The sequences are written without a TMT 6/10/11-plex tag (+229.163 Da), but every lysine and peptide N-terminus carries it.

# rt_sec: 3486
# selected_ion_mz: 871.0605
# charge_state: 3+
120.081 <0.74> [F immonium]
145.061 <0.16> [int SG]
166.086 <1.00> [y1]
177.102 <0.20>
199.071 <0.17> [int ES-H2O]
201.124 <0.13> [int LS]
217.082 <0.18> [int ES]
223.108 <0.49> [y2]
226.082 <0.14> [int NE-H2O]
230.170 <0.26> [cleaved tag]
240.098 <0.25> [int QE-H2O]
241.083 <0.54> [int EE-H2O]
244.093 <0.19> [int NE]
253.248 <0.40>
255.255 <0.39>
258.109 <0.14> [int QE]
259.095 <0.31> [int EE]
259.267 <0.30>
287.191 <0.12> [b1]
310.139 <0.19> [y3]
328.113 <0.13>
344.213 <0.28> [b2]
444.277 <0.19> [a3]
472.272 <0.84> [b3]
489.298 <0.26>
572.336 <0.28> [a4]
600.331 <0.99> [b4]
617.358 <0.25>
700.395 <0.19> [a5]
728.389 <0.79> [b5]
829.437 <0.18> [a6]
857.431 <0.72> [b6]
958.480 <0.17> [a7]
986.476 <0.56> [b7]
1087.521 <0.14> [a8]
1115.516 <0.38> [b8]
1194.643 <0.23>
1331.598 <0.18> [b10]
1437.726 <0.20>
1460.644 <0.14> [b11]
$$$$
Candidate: GGQQQEEESEEQNEGNSVLSGF [secure, 99%]
Modified residues: only the fixed ones; Chemical formula: C103[13C]4H164N29[15N]O46; Calculated mass: 2610.1521 Da; Matched intensity: 82%; Bonds covered: 13 of 21; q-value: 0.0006; Observed mass: 2610.160 Da; Order taken from the database: S9-E10, Q12-L19

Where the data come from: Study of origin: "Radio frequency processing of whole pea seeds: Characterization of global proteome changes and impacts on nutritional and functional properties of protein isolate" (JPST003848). The biological source of the sample is Lathyrus oleraceus subsp. oleraceus. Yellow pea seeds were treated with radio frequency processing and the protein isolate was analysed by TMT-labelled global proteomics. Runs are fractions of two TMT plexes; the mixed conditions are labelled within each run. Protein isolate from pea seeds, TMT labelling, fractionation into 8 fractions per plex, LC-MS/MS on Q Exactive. Conditions of this sample: material: seed protein isolate. Digestion: trypsin. Source instrument: Q Exactive.